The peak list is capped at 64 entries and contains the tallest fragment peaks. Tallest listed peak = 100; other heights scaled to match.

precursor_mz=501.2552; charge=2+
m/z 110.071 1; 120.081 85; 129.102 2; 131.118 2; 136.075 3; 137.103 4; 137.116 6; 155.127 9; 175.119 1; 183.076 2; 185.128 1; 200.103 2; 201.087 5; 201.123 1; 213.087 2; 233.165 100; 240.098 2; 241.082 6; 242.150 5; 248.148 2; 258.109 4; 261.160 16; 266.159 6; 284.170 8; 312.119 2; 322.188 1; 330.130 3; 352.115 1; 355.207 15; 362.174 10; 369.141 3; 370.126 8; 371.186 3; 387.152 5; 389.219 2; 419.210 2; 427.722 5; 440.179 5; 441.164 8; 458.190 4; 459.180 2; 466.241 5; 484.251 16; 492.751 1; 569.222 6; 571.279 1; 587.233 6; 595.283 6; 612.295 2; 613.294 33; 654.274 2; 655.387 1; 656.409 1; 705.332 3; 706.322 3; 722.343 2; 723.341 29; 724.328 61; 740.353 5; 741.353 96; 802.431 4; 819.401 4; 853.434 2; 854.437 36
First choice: FLQEEAEK[+8.0142]
Estimated confidence: 99%
Modifications: a heavy SILAC label on K8; Chemical formula: C38[13C]6H68N8[15N]2O16; Calculated mass: 1000.4957 Da; Precursor mass error: +0.2 ppm; Bonds covered: 7 of 7; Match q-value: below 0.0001; Protein's organism: Homo sapiens; Observed mass: 1000.496 Da
Peak assignments:
mz,ion
120.081,immonium F
137.116,y1-H2O
155.127,y1
183.076,internal EA-H2O
201.087,internal EA
233.165,a2
240.098,internal QE-H2O
242.150,internal LQ
258.109,internal QE
261.160,b2
266.159,y2-H2O
284.170,y2
312.119,internal EEA-H2O
330.130,internal EEA
355.207,y3
362.174,y6-H2O^2
369.141,internal QEE-H2O
387.152,internal QEE
389.219,b3
419.210,y7-NH3^2
427.722,y7^2
458.190,internal QEEA
466.241,y4-H2O
484.251,y4
595.283,y5-H2O
613.294,y5
723.341,y6-H2O
724.328,y6-NH3
741.353,y6
854.437,y7

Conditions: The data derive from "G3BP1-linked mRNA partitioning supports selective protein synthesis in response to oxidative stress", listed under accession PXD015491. Taxonomy: Homo sapiens. Sample details: strain: PC-3; material: cells; extract: streptavidin pull-down of APEX-biotinylated proteins; silac mix: light empty-vector APEX control and heavy APEX-G3BP1. Protein cleavage by trypsin. MS2 spectra: HCD, acquired on Orbitrap Fusion Lumos.